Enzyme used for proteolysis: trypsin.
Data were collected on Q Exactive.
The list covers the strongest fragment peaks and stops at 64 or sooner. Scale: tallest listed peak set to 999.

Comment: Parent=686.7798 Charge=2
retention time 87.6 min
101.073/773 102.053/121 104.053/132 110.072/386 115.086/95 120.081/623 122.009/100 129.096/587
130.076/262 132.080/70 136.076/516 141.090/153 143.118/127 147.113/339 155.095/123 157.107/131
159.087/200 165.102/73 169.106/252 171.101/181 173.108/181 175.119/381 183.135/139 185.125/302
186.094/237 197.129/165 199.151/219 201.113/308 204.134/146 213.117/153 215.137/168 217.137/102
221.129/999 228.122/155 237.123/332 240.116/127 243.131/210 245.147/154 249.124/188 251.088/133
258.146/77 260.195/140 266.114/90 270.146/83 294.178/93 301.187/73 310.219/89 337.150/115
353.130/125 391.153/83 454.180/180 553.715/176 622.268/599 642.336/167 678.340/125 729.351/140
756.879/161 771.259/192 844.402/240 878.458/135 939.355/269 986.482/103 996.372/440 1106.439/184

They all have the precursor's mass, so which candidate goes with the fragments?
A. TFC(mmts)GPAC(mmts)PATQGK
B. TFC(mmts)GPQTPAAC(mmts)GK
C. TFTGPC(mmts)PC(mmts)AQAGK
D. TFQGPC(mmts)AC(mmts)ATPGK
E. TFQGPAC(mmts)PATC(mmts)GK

Option E: TFQGPAC(mmts)PATC(mmts)GK.

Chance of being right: 0.99
Assignments: 147.113 = y1; 204.134 = y2; 353.130 = y3; 454.180 = y4; 622.268 = y6; 771.259 = y7; 939.355 = y9; 996.372 = y10; 249.124 = b2; 553.715 = y11-H2O(2+); 221.129 = a2; 270.146 = int. PAT; 120.081 = imm. F